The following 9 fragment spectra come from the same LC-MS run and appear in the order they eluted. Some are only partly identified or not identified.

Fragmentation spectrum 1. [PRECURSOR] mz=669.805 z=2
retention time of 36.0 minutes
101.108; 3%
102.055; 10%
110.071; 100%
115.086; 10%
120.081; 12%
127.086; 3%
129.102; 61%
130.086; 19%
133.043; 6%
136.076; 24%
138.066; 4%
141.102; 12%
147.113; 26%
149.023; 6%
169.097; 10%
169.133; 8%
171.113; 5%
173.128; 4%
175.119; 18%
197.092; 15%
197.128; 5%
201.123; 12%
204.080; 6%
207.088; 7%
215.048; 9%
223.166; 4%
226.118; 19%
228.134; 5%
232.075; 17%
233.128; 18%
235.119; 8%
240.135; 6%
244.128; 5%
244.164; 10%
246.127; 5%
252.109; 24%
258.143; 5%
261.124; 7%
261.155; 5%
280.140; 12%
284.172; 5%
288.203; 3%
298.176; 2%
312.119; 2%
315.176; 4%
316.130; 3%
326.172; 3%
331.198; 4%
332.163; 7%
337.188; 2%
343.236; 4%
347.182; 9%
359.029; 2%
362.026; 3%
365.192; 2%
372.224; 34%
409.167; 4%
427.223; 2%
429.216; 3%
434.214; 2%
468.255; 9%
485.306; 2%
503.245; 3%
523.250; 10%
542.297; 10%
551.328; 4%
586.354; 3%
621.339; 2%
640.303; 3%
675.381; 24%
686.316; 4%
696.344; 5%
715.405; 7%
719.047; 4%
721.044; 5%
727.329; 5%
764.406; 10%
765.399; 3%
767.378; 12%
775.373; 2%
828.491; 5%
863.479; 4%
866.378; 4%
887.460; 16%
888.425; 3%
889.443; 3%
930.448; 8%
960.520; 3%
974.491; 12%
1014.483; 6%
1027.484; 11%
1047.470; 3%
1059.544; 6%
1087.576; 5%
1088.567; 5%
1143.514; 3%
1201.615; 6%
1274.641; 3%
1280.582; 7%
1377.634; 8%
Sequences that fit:
  VD(-18.01)DPYANNPSHK	0.85
  none of these	0.15
Theoretical neutral mass: 1337.6000 Da
Matched peaks: 101.11 immonium K; 110.07 immonium H; 129.10 y1-H2O; 130.09 y1-NH3; 136.08 immonium Y; 147.11 y1; 169.10 a2; 197.09 b2; 284.17 y2; 312.12 b3; 332.16 int PYA; 409.17 b4; 468.26 y4; 696.34 y6; 767.38 y7; 930.45 y8; 1027.48 y9

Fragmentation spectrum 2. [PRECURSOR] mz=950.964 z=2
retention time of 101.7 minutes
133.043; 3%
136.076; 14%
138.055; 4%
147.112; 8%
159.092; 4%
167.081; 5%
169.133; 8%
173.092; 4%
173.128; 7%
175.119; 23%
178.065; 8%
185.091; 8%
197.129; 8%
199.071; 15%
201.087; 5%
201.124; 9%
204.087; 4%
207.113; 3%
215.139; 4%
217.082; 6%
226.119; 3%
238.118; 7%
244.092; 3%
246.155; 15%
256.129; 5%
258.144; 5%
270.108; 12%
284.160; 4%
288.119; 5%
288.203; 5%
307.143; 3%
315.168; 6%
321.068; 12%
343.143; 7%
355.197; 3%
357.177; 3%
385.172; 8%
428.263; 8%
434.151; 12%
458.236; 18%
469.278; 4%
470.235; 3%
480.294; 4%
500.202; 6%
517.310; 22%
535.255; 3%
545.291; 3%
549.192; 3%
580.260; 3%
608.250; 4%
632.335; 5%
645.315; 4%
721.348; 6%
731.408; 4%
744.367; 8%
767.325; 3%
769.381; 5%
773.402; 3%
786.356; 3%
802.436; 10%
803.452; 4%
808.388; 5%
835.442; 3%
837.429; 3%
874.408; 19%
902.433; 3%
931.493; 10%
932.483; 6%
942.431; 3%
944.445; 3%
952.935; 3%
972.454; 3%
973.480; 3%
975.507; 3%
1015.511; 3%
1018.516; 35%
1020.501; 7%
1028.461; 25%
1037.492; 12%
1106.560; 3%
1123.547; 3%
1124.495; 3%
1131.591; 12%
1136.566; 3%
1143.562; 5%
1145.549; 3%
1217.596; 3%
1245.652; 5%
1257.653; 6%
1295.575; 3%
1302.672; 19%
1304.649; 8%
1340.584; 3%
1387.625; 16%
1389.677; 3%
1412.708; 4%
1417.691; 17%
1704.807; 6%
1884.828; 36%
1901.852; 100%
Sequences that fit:
  VPSAEN(+0.98)GNLSEAVDTQLR	0.90
Theoretical neutral mass: 1899.9174 Da
Matched peaks: 169.13 a2; 175.12 y1; 197.13 b2; 238.12 int PSA-H2O; 256.13 int PSA; 270.11 int SAE-H2O; 284.16 b3; 288.12 int SAE; 288.20 y2; 315.17 int NLS; 355.20 b4; 385.17 int PSAE; 500.20 int PSAEN(+0.98); 517.31 y4; 632.34 y5; 731.41 y6; 802.44 y7; 931.49 y8; 1018.52 y9; 1131.59 y10; 1245.65 y11; 1302.67 y12; 1417.69 y13; 1704.81 y16

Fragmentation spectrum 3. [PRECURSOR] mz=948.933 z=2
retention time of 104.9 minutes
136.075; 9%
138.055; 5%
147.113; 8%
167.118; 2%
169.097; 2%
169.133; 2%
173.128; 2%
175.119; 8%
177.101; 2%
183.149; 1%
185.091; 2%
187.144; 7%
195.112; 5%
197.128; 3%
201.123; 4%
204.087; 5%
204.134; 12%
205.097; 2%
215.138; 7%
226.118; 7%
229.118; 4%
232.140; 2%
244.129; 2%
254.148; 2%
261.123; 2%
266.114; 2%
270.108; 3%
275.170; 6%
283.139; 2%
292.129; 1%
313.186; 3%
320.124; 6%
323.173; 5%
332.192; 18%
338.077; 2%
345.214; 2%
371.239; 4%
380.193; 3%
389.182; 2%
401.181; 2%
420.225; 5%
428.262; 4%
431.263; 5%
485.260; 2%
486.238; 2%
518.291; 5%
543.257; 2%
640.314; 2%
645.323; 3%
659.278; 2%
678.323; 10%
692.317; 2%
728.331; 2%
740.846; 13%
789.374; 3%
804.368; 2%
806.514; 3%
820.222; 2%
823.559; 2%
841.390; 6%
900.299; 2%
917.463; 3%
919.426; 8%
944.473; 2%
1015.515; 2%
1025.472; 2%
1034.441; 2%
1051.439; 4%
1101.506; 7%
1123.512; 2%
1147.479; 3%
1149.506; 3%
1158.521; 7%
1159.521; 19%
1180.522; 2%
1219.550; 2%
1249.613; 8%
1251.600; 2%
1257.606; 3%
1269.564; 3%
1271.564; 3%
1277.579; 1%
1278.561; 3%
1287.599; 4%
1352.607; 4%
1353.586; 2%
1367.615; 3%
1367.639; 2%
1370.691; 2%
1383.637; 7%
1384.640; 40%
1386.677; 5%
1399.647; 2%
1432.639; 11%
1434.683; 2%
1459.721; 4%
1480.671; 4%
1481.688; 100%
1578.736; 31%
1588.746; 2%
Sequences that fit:
  N(+0.98)GFPPPQGPYYC(+57.02)SVGAGK	0.99
Theoretical neutral mass: 1895.8512 Da
Matched peaks: 136.08 immonium Y; 147.11 y1; 204.13 y2; 226.12 int SVG-H2O; 244.13 int SVG; 275.17 y3; 283.14 int PQG; 292.13 a3; 320.12 b3; 323.17 int PPQ; 332.19 y4; 380.19 int PPQG; 420.23 int PPPQ; 431.26 y5; 518.29 y6; 543.26 int PQGPY; 678.32 y7; 692.32 y13++; 740.85 y14++; 789.37 y15++; 841.39 y8; 1101.51 y10; 1158.52 y11; 1219.55 b11; 1269.56 y12-NH3; 1383.64 y13; 1480.67 y14

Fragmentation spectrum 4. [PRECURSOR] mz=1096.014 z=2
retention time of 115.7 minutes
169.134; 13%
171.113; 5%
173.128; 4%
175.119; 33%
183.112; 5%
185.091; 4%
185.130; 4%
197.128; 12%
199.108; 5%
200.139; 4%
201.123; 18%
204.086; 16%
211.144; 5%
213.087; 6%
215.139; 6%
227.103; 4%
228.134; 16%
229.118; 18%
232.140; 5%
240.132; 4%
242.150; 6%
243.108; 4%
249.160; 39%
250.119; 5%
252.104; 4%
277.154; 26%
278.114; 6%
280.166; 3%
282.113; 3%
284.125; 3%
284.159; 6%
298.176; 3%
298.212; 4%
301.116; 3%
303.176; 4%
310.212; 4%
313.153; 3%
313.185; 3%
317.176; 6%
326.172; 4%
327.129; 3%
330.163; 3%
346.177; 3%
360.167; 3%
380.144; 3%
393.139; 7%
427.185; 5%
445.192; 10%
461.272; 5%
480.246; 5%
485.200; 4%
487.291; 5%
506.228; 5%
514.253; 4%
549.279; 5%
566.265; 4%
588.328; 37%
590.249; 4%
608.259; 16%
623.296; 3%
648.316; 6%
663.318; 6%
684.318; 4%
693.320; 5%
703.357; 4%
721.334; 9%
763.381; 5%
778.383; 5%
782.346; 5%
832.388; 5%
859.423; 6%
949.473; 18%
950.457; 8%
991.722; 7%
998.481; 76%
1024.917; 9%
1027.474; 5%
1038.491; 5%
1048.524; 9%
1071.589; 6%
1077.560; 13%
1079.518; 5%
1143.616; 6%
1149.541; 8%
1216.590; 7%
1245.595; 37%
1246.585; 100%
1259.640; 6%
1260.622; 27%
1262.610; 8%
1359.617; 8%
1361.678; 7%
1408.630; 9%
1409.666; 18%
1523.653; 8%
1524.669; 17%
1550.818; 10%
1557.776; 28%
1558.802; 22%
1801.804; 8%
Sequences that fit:
  YIINYDYPSQTEDYIHR isolated at M+1	0.95
Theoretical neutral mass: 2189.0065 Da
Matched peaks: 175.12 y1; 249.16 a2; 277.15 b2; 313.15 int PSQ; 393.14 int NYD; 566.27 y9-NH3++; 588.33 y4; 623.30 y10++; 703.36 y5; 832.39 y6; 1245.60 y10; 1408.63 y11; 1523.65 y12; 1524.67 y12 13C

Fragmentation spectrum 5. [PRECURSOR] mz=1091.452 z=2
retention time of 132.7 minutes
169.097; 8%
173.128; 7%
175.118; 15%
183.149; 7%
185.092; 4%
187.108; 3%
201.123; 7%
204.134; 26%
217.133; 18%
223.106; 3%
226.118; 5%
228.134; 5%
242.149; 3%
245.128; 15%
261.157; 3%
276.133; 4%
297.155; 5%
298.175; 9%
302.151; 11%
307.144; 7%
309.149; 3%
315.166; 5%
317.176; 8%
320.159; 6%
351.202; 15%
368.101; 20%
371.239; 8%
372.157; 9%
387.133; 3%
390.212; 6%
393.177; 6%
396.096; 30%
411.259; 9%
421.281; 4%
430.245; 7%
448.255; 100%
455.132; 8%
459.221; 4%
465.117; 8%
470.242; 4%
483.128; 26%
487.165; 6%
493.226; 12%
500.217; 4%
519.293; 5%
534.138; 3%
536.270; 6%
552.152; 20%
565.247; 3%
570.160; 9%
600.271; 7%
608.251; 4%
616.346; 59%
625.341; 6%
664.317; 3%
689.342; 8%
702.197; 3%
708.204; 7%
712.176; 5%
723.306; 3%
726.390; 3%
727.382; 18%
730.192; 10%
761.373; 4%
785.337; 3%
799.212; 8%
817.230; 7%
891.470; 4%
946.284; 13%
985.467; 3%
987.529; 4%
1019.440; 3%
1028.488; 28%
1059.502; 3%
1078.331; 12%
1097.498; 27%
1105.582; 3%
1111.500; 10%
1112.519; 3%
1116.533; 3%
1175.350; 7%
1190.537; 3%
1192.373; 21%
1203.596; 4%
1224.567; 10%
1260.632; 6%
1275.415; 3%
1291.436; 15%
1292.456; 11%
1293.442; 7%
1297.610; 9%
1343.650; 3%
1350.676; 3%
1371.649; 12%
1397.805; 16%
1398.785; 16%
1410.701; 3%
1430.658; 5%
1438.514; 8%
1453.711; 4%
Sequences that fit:
  C(+39.99)DHSSC(+57.02)SFNNVFQPAPFGK	0.70
  none of these	0.30
Matched peaks: 169.10 int PA; 187.11 y2-NH3; 204.13 y2; 217.13 int PF-CO; 226.12 int QP; 245.13 int PF; 276.13 int FQ; 297.16 int QPA; 302.15 int PFG; 351.20 y3; 368.10 a3; 396.10 b3; 430.25 y4-H2O; 448.26 y4; 455.13 a4; 465.12 b4-H2O; 470.24 int PAPFG; 483.13 b4; 519.29 y5; 552.15 b5-H2O; 570.16 b5; 616.35 y6; 702.20 a6; 712.18 b6-H2O; 727.38 y7-NH3; 730.19 b6; 799.21 b7-H2O; 817.23 b7; 891.47 y8; 946.28 b8-H2O; 1078.33 b9; 1175.35 b10-NH3; 1192.37 b10; 1291.44 b11; 1438.51 b12

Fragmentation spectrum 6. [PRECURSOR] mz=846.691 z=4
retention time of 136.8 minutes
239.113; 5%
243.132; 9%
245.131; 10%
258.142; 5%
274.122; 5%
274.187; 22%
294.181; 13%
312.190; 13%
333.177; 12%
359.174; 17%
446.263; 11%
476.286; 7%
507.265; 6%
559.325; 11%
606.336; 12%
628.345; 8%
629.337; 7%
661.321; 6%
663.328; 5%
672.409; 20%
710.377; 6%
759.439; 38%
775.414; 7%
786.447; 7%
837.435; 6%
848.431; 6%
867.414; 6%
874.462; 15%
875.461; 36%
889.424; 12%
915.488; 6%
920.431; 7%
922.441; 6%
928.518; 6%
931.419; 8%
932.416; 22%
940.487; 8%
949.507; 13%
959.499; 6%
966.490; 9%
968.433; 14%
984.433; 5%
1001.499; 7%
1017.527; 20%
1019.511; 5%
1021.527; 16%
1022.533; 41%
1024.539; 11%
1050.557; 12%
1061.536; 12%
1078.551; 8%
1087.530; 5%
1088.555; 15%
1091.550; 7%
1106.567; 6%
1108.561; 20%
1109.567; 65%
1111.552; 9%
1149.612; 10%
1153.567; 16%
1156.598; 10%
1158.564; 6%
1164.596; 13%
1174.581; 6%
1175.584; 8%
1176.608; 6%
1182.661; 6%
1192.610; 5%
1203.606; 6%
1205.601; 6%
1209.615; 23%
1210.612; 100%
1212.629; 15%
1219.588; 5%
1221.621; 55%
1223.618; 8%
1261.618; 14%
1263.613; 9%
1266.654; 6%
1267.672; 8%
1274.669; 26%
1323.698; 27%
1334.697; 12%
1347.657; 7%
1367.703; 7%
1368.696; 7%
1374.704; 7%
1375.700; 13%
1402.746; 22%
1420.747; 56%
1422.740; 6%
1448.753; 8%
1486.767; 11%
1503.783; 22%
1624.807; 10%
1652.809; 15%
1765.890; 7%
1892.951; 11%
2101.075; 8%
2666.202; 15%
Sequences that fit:
  IAANHVLLNQHC(+57.02)SGHLIHTLESYQSLLGEK isolated at M+1	0.85
  none of these	0.15
Theoretical neutral mass: 3381.7252 Da
Matched peaks: 245.13 b5-H2O++; 258.14 y2-H2O; 333.18 y3; 446.26 y4; 507.27 b5; 606.34 b6; 959.50 y25+++; 1017.53 b27+++; 1024.54 y9; 1106.57 b20-H2O++; 1153.57 y10; 1223.62 b22++; 1266.65 y11; 1367.70 y12; 1368.70 y12 13C; 1486.77 y13-H2O; 1624.81 a15; 1652.81 b15; 1765.89 b16

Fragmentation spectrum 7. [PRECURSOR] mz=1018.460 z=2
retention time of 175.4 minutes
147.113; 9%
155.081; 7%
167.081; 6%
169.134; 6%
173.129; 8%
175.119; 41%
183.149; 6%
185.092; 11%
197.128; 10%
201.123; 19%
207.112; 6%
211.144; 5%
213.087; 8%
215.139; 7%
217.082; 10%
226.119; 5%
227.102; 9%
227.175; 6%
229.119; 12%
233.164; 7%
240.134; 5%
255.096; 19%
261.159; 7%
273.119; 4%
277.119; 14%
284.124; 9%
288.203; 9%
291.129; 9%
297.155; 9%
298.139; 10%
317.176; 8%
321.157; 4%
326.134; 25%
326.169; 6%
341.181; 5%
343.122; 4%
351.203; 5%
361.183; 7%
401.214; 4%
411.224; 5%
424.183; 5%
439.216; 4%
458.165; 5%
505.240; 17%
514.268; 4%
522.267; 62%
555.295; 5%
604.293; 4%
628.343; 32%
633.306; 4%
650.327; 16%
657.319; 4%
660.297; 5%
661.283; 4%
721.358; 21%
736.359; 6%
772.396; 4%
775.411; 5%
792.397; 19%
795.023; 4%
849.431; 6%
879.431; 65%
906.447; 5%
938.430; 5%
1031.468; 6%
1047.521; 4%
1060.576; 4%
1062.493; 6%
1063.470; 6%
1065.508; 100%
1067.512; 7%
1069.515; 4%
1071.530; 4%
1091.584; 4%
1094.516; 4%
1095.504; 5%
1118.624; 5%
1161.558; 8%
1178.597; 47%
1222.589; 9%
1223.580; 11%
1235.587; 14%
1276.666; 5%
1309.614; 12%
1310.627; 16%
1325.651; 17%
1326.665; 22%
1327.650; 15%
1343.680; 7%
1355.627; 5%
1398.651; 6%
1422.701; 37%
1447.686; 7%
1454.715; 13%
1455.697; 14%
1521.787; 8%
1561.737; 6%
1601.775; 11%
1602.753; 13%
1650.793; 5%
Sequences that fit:
  DTGC(+57.02)FEFLWSAAQPSYR isolated at M+1	0.99
Theoretical neutral mass: 2033.8942 Da
Matched peaks: 175.12 y1; 217.08 b2; 297.16 int AQP; 321.16 y2-NH3; 505.24 y4-NH3; 522.27 y4; 633.31 y5-NH3; 650.33 y5; 721.36 y6; 792.40 y7; 879.43 y8; 1065.51 y9; 1161.56 y10-NH3; 1178.60 y10; 1325.65 y11; 1326.67 y11 13C; 1454.72 y12; 1601.78 y13

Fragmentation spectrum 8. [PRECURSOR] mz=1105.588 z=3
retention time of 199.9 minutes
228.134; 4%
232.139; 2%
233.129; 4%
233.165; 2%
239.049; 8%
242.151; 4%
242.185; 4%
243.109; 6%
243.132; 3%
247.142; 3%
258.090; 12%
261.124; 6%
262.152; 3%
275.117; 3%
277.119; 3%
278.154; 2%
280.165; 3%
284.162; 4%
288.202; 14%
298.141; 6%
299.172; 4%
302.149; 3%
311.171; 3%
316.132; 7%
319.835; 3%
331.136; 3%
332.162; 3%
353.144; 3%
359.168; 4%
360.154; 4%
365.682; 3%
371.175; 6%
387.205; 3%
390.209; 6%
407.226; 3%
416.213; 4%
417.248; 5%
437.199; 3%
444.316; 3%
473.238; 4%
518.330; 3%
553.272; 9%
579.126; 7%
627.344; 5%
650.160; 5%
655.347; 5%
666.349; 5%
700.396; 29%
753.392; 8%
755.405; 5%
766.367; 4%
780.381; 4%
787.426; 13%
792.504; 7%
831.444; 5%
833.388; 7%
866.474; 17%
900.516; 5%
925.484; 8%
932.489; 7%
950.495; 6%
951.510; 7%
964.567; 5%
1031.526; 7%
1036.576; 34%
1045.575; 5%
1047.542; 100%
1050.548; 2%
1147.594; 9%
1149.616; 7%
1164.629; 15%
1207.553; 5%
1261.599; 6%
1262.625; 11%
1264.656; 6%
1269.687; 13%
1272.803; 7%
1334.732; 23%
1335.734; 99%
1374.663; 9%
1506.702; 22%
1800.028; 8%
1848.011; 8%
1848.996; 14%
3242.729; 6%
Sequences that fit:
  TLNSPDFLKPILNQLIDENTPYSPSVELR isolated at M+1	0.85
  none of these	0.15
Theoretical neutral mass: 3312.7242 Da
Matched peaks: 284.16 int PSV; 288.20 y2; 311.17 b3-H2O; 360.15 int PDF; 416.21 b4; 417.25 y3; 473.24 int PDFL; 700.40 y6; 787.43 y7; 932.49 y8-H2O; 950.50 y8; 1047.54 y9; 1149.62 y20++; 1262.63 y11; 1334.73 y23-H2O++; 1374.66 y12-NH3; 1506.70 y13

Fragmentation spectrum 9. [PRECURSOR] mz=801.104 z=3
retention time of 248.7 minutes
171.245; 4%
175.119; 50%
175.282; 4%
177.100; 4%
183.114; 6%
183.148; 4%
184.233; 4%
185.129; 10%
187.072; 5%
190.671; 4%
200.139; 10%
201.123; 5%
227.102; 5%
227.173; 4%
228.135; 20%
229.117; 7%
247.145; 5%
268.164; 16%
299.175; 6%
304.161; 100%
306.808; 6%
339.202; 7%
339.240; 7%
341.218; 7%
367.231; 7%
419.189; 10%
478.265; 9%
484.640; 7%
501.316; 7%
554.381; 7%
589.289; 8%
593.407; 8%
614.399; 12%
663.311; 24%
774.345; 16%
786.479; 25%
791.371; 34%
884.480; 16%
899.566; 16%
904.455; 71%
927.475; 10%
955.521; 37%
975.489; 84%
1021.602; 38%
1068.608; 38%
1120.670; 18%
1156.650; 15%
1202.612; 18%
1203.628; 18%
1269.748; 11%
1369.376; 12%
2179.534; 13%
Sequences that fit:
  GP(+15.99)LVFLEQAIINLALQMLDER isolated at M+2	0.90
Theoretical neutral mass: 2398.2930 Da
Matched peaks: 175.12 y1; 185.13 int AI; 200.14 int IN-CO; 201.12 int LD-CO; 227.17 int II; 228.14 int IN; 229.12 int LD; 247.15 int VF; 304.16 y2; 341.22 int IIN; 419.19 y3; 663.31 y5; 774.35 y6-NH3; 791.37 y6; 904.46 y7; 975.49 y8; 1202.61 y10

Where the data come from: Biological source: Schistosoma mansoni. Experimental condition: material: male posterior third (back end); time: adult, 45 days after mouse infection; sex: male. Digestion enzyme: trypsin.